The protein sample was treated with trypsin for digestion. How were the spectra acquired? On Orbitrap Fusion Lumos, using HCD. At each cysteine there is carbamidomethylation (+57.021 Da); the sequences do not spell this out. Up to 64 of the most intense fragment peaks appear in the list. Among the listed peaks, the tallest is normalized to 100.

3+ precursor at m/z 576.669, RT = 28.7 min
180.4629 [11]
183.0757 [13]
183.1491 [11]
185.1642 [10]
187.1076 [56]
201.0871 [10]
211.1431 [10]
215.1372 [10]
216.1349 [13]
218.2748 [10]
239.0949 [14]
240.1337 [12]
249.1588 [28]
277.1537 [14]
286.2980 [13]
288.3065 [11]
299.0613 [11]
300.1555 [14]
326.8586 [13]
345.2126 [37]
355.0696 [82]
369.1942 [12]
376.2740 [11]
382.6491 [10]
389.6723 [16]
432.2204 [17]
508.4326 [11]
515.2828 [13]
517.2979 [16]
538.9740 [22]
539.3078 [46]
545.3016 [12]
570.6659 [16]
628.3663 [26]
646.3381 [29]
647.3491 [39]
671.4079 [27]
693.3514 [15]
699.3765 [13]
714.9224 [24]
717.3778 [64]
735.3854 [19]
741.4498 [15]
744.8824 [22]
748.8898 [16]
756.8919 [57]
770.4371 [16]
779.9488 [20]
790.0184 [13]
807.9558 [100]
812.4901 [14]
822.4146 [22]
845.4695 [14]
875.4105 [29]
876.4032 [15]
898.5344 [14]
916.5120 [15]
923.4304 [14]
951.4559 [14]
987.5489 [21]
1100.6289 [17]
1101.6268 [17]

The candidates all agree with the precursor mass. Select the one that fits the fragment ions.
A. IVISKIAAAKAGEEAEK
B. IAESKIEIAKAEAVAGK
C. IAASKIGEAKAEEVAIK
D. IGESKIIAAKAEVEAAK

Selected: D, IGESKIIAAKAEVEAAK.

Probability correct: 0.99
Labelled peaks: 807.96 [y16^2+], 717.38 [y7], 646.34 [y6], 671.41 [y13^2+], 628.37 [b6], 714.92 [y14^2+], 538.97 [y16^3+], 987.55 [y10], 1101.63 [y11 isotope], 1100.63 [y11], 770.44 [y15-18^2+], 517.30 [y5], 570.67 [precursor-18^3+], 916.51 [y9], 741.45 [b7], 812.49 [b8], 845.47 [y8], 300.16 [b3], 515.28 [b5]